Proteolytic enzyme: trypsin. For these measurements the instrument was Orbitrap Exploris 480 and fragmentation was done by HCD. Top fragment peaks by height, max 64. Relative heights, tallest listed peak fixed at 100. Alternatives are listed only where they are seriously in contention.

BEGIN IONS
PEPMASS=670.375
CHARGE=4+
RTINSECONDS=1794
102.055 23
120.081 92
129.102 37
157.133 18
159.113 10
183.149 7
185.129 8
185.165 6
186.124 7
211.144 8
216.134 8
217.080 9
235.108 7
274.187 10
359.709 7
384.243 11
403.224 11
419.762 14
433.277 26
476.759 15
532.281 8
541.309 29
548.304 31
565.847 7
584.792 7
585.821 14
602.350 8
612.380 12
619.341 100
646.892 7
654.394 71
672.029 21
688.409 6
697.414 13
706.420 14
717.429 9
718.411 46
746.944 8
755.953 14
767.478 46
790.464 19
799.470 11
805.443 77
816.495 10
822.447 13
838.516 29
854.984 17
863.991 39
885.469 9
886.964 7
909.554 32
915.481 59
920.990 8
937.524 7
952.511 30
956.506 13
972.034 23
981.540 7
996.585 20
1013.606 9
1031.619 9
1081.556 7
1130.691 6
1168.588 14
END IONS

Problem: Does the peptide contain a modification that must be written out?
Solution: No, there is none to report.

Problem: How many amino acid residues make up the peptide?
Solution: 26 residues.

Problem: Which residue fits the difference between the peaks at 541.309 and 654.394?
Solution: The separation is 113.085, consistent with leucine or isoleucine (L/I) at residue mass 113.084.

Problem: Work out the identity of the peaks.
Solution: 433.277 y4, 548.304 y5 +D, 619.341 y6 +A, 718.411 y7 +V, 359.709 y7 2+, 805.443 y8 +S, 403.224 y8 2+, 952.511 y9 +F, 476.759 y9 2+, 1081.556 y10 +E, 1168.588 y11 +S, 584.792 y11 2+, 885.469 y17 2+, 920.990 y18 2+ +A, 956.506 y19 2+ +A, 541.309 b5, 654.394 b6 +L, 767.478 b7 +I, 384.243 b7 2+, 838.516 b8 +A, 419.762 b8 2+, 909.554 b9 +A, 996.585 b10 +S, 612.380 b12 2+ +KV, 706.420 b14 2+ +ST, 755.953 b15 2+ +V, 799.470 b16 2+ +S, 863.991 b17 2+ +E, 937.524 b18 2+ +F, 129.102 y1-H2O, 532.281 y10-H2O 2+, 120.081 b2-NH3 2+, 646.892 b13-H2O 2+, 697.414 b14-H2O 2+, 746.944 b15-H2O 2+, 790.464 b16-H2O 2+, 854.984 b17-H2O 2+, 972.034 b19-H2O 2+, 157.133 IA-CO internal, 185.129 IA internal, 186.124 GK internal, 216.134 SK internal, 235.108 FS internal, 102.055 imm E

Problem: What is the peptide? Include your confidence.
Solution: RVLGDLIAASKVSTVSEFSVADGKTK, probability 0.99

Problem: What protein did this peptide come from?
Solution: Large ribosomal subunit protein uL4 (rplD, B2UMT9), residues 107 to 132.

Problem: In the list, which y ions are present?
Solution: y4, y5, y6, y7, y8, y9, y10, y11, y17, y18 and y19.

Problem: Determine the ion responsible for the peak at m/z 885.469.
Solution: mz=885.469; ion=y17 2+; description=the last 17 residues (SKVSTVSEFSVADGKTK), charge 2+

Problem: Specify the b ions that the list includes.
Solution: b5, b6, b7, b8, b9, b10, b12, b14, b15, b16, b17 and b18.